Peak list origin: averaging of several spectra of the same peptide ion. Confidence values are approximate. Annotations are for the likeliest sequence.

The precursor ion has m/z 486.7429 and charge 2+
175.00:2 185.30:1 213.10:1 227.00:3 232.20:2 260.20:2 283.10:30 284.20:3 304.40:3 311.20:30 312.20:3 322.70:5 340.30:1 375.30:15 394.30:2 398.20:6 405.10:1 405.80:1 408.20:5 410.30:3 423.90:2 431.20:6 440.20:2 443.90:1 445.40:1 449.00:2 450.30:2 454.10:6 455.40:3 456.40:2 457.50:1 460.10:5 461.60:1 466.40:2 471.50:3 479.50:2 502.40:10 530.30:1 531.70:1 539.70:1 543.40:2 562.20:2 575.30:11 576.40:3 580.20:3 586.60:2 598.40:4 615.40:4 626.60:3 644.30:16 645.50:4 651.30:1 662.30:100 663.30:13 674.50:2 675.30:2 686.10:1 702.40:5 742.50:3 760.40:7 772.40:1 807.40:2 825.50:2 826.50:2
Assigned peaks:
  175.00 y1
  283.10 a2
  304.40 y2
  311.20 b2
  375.30 y3
  398.20 b3
  575.30 y5
  576.40 y5+i
  580.20 b5-H2O
  598.40 b5
  644.30 y6-H2O
  662.30 y6
  663.30 y6+i
  825.50 y7
Shortlist:
  FYSSLAER [99%]
Formula: C44H65N11O14 | Calculated monoisotopic mass: 971.4712 Da | Share of listed intensity explained: 64% | Bonds covered: 6 of 7 | Species: Schizosaccharomyces pombe | Residues whose order the peaks leave open: S4-L5

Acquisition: Organism(s): Schizosaccharomyces pombe. The fragmentation method was CID. Fragment masses are of low resolution, good to about 0.5 m/z.